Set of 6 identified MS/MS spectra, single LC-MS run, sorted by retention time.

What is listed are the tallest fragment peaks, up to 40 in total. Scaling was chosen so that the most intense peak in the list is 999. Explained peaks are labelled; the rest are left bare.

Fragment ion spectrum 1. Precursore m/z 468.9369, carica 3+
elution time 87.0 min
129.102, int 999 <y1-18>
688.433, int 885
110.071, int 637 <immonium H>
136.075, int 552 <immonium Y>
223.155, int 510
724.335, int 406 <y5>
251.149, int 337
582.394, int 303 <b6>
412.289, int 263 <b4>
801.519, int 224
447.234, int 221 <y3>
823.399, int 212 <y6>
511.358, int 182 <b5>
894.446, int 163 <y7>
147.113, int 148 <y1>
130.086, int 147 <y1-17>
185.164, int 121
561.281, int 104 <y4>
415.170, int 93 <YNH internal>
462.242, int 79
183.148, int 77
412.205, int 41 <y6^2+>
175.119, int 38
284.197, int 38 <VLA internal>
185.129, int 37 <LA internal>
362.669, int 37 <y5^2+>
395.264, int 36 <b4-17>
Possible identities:
* KVLAVAVYNHYK: very high
Explained intensity: 67% | Bonds covered: 7 of 11 | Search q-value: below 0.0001 | Protein match: ATP-dependent Clp protease ATP-binding subunit ClpX (clpX, Q88KI9) | Taxon: Pseudomonas putida | Order not fixed by the main ion series: K1-A4, H10-Y11

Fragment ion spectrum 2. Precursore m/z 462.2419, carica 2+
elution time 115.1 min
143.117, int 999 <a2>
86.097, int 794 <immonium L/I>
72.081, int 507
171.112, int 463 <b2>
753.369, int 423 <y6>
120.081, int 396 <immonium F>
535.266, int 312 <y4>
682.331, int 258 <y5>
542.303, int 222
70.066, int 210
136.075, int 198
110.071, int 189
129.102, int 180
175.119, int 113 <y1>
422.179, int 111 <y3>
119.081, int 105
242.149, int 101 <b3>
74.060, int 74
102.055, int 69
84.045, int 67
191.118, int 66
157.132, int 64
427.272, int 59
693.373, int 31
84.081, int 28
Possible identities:
* GIAFIC[+57.0215]SR: very high
Explained intensity: 66% | Bonds covered: 5 of 7 | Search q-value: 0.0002 | Protein match: Xenobiotic reductase B (xenB, Q88PD0) | Taxon: Pseudomonas putida | Order not fixed by the main ion series: G1-I2, C6-S7

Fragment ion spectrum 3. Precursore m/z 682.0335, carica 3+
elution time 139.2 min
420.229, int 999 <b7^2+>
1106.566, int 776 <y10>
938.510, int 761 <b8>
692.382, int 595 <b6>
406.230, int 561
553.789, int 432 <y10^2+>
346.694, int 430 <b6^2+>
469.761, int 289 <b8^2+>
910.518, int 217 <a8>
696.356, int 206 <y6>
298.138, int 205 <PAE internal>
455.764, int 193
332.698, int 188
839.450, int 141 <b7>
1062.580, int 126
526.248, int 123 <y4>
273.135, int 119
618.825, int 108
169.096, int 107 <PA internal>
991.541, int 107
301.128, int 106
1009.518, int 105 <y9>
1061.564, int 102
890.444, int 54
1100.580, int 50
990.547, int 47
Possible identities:
* GVIREHFVPAEIAVSYEK: high
Explained intensity: 75% | Bonds covered: 6 of 17 | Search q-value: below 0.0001 | Protein match: Indole-3-glycerol phosphate synthase (trpC, Q88QR6) | Taxon: Pseudomonas putida | Order not fixed by the main ion series: G1-H6, A10-I12, A13-V14, S15-K18

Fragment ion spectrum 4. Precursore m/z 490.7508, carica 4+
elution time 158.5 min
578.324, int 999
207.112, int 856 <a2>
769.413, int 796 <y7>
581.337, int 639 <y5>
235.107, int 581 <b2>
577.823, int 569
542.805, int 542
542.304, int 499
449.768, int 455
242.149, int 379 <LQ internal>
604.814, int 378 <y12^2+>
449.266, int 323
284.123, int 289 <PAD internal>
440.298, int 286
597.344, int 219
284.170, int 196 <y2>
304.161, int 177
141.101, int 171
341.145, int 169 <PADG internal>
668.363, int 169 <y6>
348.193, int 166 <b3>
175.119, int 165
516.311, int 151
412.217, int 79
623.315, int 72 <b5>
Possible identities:
* SFLQFEPADGVTSPSLHK: high
Explained intensity: 50% | Bonds covered: 8 of 17 | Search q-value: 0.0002 | Protein match: Aminopeptidase (PP_0750, Q88PU8) | Taxon: Pseudomonas putida | Order not fixed by the main ion series: S1-F2, Q4-F5, P7-V11, P14-L16, H17-K18

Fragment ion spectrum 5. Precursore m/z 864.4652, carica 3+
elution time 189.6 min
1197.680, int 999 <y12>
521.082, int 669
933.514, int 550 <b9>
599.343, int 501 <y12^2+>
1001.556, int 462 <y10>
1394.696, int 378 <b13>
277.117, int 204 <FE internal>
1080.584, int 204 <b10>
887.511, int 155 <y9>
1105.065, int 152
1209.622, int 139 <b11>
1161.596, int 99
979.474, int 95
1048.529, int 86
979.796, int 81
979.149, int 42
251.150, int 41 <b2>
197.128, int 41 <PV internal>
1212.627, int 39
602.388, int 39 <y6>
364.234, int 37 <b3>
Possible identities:
* LHLVDLNGAFEGQPVNGEVVTAIAK: high
Explained intensity: 75% | Bonds covered: 9 of 24 | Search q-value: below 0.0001 | Protein match: 1-(5-phosphoribosyl)-5-[(5-phosphoribosylamino)methylideneamino] imidazole-4-carboxamide isomerase (hisA, Q88R42) | Taxon: Pseudomonas putida | Order not fixed by the main ion series: L1-H2, V4-A9, G12-Q13, P14-V15, G17-V19, V20-K25

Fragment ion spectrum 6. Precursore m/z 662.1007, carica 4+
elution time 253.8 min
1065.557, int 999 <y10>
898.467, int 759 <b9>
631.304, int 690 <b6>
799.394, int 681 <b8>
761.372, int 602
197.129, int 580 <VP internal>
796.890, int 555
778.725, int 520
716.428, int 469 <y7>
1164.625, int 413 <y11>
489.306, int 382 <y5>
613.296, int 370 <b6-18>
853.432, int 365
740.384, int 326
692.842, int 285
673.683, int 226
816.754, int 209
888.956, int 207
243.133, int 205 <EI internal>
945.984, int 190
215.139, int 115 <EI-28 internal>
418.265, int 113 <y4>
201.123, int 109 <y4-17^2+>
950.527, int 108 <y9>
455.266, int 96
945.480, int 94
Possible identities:
* APDFTVPAVLGNGEIVDSFNLASAIK: high
Explained intensity: 62% | Bonds covered: 9 of 25 | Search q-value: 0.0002 | Protein match: Thioredoxin peroxidase (tsaA, Q88NW9) | Taxon: Pseudomonas putida | Order not fixed by the main ion series: A1-V6, P7-A8, L10-I15, S18-F19, N20-L21, S23-K26

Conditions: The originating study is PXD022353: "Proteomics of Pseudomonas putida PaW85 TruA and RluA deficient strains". Sample species: Pseudomonas putida KT2440. Conditions of this sample: strain: PaW85 (KT2440 isogenic); material: whole cells; genotype: rluA deletion; medium: M9 glucose + casamino acids; time: mid-log phase. The protease used was trypsin. Instrument used: LTQ Orbitrap XL.